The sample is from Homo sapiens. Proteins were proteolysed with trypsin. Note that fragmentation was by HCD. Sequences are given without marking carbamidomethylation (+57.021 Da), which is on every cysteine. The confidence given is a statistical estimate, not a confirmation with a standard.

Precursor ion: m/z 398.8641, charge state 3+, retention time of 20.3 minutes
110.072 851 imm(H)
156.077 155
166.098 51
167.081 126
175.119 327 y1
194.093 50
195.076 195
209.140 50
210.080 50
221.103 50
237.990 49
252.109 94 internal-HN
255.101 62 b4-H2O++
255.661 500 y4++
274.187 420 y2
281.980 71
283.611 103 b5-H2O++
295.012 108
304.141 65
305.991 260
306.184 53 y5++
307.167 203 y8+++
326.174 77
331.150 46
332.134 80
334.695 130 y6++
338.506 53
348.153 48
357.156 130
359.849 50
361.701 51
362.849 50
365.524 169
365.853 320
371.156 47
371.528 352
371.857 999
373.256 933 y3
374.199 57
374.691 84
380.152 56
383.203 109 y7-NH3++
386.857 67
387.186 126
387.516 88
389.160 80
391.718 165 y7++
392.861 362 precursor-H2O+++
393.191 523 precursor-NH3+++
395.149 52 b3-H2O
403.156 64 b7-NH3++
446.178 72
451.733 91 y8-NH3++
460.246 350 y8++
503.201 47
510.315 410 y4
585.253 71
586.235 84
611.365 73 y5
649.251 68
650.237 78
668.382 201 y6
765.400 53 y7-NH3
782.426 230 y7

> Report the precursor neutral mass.
The calculation (m/z − 1.00728) × 3 returns 1193.570 Da.

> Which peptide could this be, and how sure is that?
QM[+15.9949]HNGTHVVR
Certainty: 99%